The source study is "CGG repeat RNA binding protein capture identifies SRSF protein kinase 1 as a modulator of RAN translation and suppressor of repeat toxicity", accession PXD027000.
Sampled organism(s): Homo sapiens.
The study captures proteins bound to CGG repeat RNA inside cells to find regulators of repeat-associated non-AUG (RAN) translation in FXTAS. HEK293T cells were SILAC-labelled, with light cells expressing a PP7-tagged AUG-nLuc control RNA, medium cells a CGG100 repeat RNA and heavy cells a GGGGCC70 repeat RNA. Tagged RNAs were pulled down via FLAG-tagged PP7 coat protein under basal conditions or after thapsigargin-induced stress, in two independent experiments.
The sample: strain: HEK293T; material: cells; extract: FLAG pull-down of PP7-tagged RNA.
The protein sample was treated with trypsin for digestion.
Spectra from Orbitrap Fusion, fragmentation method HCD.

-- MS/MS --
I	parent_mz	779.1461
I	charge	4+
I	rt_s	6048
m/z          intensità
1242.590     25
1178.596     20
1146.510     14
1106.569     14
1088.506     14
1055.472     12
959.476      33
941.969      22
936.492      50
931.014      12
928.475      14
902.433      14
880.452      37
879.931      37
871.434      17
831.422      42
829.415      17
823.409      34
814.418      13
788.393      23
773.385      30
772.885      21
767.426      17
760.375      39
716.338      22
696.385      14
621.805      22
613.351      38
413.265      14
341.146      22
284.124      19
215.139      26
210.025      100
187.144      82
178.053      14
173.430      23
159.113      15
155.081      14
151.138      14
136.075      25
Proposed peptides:
  TLTSQDDK[Label:2H(4)]PLNYGHALLPGEGAAM[Oxidation]AEYVK[Label:2H(4)], 0.90
Chemical formula: C136H205[2H]8N35O46S | Theoretical neutral mass: 3112.5627 Da | Intensity explained: 59% | Backbone bonds with an ion: 11 of 28 | Source protein: NF-kappa-B-activating protein (NKAP, Q8N5F7) | Species: Homo sapiens
Labelled peaks: 187.144 (a2), 936.492 (b17²⁺), 831.422 (y7), 760.375 (y6), 613.351 (y5), 823.409 (b15²⁺), 959.476 (y9), 215.139 (b2), 136.075 (Y immonium), 1242.590 (y12), 621.805 (y12²⁺), 341.146 (internal PGEG), 1178.596 (y12-CH4SO), 284.124 (internal PGE), 871.434 (b16-NH3²⁺), 767.426 (y7-CH4SO), 413.265 (y3), 1088.506 (y10), 155.081 (internal PG), 151.138 (y1), 696.385 (y6-CH4SO), 1106.569 (b21²⁺), 814.418 (b15-H2O²⁺)